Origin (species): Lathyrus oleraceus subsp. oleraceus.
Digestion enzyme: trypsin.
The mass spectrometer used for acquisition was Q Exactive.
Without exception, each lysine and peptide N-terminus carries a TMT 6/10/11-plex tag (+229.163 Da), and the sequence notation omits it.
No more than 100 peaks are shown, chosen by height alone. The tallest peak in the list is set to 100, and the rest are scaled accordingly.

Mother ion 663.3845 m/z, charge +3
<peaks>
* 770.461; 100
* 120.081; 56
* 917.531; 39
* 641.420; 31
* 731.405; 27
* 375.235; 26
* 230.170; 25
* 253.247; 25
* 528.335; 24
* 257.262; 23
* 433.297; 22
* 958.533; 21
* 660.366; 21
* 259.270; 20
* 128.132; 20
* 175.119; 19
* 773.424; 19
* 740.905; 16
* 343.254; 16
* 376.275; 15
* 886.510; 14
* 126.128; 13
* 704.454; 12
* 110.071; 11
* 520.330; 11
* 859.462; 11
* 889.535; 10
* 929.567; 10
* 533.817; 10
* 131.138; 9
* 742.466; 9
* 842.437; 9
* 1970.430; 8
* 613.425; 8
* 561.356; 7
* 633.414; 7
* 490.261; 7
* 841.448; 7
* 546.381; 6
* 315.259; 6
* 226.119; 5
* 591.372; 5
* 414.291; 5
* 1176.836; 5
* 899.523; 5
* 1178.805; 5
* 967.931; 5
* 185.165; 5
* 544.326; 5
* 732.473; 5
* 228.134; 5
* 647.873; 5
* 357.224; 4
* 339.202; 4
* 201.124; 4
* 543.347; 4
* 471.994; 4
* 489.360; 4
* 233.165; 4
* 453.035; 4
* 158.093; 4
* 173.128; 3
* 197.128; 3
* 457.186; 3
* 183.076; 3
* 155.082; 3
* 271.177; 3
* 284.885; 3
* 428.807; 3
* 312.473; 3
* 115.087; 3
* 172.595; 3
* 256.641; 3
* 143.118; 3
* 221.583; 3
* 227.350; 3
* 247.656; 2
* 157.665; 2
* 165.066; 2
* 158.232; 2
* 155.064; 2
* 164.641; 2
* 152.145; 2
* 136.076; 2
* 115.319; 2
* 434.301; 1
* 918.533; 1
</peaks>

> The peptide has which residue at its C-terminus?
Arginine (R)

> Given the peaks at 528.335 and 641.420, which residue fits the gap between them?
For a gap of 113.085, the match is leucine or isoleucine (L/I), with residue mass 113.084.

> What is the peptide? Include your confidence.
{"IAGGLEFLVQAGLDSLR": 0.99}

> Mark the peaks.
175.12: y1, 375.24: y3, 490.26: y4, 660.37: y6, 731.41: y7, 859.46: y8, 958.53: y9, 343.25: b1, 414.29: b2, 528.34: b4, 641.42: b5, 770.46: b6, 917.53: b7, 158.09: y1-NH3, 271.18: y2-NH3, 357.22: y3-H2O, 841.45: y8-H2O, 842.44: y8-NH3, 899.52: b7-H2O, 315.26: a1, 613.43: a5, 742.47: a6, 889.54: a7, 173.13: internal SL-CO, 201.12: internal SL, 228.13: internal VQ, 120.08: imm. F, 230.17: whole tag, 126.13: tag reporter, 128.13: tag reporter, 131.14: tag reporter, 918.53: b7 iso1

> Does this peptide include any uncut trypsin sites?
Zero.

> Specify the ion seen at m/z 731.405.
The ion y7 accounts for m/z 731.405: the last 7 residues (AGLDSLR), charge 1+.